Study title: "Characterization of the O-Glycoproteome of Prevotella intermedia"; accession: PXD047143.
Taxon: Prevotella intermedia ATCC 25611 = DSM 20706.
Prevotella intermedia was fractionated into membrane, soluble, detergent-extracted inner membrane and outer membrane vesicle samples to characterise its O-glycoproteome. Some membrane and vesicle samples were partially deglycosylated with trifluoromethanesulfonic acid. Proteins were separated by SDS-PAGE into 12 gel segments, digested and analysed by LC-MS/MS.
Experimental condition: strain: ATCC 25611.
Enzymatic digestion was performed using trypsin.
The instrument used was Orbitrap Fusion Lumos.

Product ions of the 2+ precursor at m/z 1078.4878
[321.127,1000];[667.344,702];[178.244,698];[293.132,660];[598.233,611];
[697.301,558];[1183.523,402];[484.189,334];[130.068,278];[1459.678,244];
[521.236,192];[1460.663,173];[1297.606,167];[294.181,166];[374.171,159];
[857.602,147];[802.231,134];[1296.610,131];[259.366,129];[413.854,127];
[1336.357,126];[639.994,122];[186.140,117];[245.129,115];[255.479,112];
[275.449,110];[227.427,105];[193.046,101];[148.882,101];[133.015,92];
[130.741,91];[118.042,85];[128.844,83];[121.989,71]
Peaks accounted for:
m/z 321.127: b2
m/z 667.344: y5
m/z 293.132: a2
m/z 598.233: b4
m/z 697.301: b5
m/z 1183.523: y10
m/z 484.189: b3
m/z 130.068: a1
m/z 1459.678: y12
m/z 521.236: int PFEF
m/z 1297.606: y11 isotope
m/z 294.181: y2
m/z 374.171: int EPF
m/z 1296.610: y11
m/z 245.129: int PF
Ranking: {"(+26)-MYYNVYIGDNTEPFEFK": "85%"}
Share of listed intensity explained: 68%; Backbone bonds with an ion: 8 of 16; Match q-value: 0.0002; Neutral mass: 2154.961 Da